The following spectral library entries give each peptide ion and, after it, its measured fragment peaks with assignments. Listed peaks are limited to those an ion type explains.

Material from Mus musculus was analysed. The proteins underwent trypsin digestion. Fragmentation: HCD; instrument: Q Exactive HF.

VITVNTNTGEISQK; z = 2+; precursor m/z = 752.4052
129.1023:65 y1-H2O | 130.0866:17 y1-NH3 | 147.1126:28 y1 | 185.1646:100 a2 | 213.1594:53 b2 | 258.1451:11 y2-NH3 | 296.1965:61 b3-H2O | 300.1539:10 GEI internal | 314.2067:35 b3 | 315.1659:19 TVN internal |
362.2028:38 y3 | 395.2647:8 b4-H2O | 475.2894:17 y4 | 537.7592:6 y10-NH3²⁺ | 661.3549:18 y6 | 762.4031:17 y7 | 876.4407:19 y8 | 977.4809:14 y9 | 1073.5262:6 y10-H2O | 1091.5294:34 y10 |
1190.5979:9 y11 | 1291.6515:18 y12
Assignment confidence: secure

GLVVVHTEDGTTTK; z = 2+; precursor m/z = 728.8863
129.1024:20 y1-H2O | 130.0863:13 y1-NH3 | 143.1180:29 a2 | 147.1129:16 y1 | 171.1126:25 b2 | 171.1492:11 VV-CO internal | 185.1651:3 LV-CO internal | 199.1441:9 VV internal | 213.1611:2 LV internal | 230.1504:4 y2-H2O |
237.1346:10 VH internal | 239.1127:5 HT internal | 242.1853:3 a3 | 248.1604:15 y2 | 270.1811:100 b3 | 336.2021:4 VVH internal | 341.2545:16 a4 | 349.2082:10 y3 | 369.2497:40 b4 | 440.3208:5 a5 |
468.3182:6 b5 | 483.1840:5 HTED internal | 486.2263:11 y9-H2O²⁺ | 495.2308:22 y9²⁺ | 507.2775:20 y5 | 535.7596:6 y10-H2O²⁺ | 544.7653:6 y10²⁺ | 577.3816:5 a6 | 594.3014:7 y11²⁺ | 605.3763:6 b6 |
622.3007:6 y6 | 634.8323:3 y12-H2O²⁺ | 706.4191:3 b7 | 719.8775:4 p-H2O²⁺ | 733.3325:3 y7-H2O | 751.3521:8 y7 | 834.3871:4 y8-H2O | 852.3918:31 y8 | 971.4490:10 y9-H2O | 989.4531:36 y9 |
1070.5138:6 y10-H2O | 1088.5229:17 y10 | 1090.5428:3 b11-H2O | 1187.5918:6 y11
Assignment confidence: secure

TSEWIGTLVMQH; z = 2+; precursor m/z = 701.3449
156.0769:90 y1 | 159.0916:100 imm(W) | 161.0922:18 a2 | 171.0765:48 b2-H2O | 189.0880:24 b2 | 266.1240:16 y2-H2O | 267.1081:28 y2-NH3 | 284.1339:19 y2 | 300.1191:60 b3-H2O | 318.1289:39 b3 |
415.1750:49 y3 | 476.2142:21 a4 | 504.2097:28 b4 | 514.2418:21 y4 | 785.3962:54 y7 | 898.4802:16 y8
Assignment confidence: secure